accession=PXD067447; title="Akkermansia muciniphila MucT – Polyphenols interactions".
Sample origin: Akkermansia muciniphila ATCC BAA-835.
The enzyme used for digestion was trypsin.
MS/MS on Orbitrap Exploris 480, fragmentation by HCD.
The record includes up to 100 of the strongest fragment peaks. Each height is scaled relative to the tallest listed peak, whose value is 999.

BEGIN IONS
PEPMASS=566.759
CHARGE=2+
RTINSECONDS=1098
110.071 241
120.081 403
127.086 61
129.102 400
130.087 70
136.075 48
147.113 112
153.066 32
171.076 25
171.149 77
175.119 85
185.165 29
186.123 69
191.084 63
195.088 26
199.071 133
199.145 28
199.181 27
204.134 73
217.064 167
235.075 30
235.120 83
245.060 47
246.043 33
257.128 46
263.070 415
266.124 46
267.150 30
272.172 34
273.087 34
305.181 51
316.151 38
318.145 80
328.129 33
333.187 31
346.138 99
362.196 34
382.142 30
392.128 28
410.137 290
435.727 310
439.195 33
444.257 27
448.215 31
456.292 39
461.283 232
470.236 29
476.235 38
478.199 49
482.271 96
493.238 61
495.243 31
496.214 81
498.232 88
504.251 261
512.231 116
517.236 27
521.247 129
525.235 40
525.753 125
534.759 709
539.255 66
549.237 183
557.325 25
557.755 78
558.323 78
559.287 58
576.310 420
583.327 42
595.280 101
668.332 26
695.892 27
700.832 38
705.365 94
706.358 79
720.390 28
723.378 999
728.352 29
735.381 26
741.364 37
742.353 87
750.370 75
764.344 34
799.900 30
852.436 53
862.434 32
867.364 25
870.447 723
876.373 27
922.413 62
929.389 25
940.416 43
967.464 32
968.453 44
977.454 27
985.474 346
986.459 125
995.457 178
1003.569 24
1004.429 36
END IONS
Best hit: M(ox)DFFDRTGK
Estimated confidence: 99%
PTMs: oxidation on M1; Elemental formula: C49H73N13O16S; Explained intensity: 61%; Cleavages seen: 8 of 8; Taxon: Akkermansia muciniphila; Order taken from the database: none
Matched peaks:
immonium F 120.081
y1-H2O 129.102
y1-NH3 130.087
y1 147.113
y2-H2O 186.123
b2-CH4SO 199.071
y2 204.134
a2 235.075
b2-H2O 245.060
b2 263.070
y3 305.181
b3-CH4SO 346.138
y6 2+ 362.196
a3 382.142
b3-H2O 392.128
b3 410.137
y7 2+ 435.727
y4-NH3 444.257
y4 461.283
y8 2+ 493.238
p-CH4SO 2+ 534.759
p-H2O 2+ 557.755
y5-NH3 559.287
y5 576.310
y6-H2O 705.365
y6-NH3 706.358
y6 723.378
y7-H2O 852.436
y7 870.447
b7 929.389
y8-H2O 967.464
y8-NH3 968.453
y8 985.474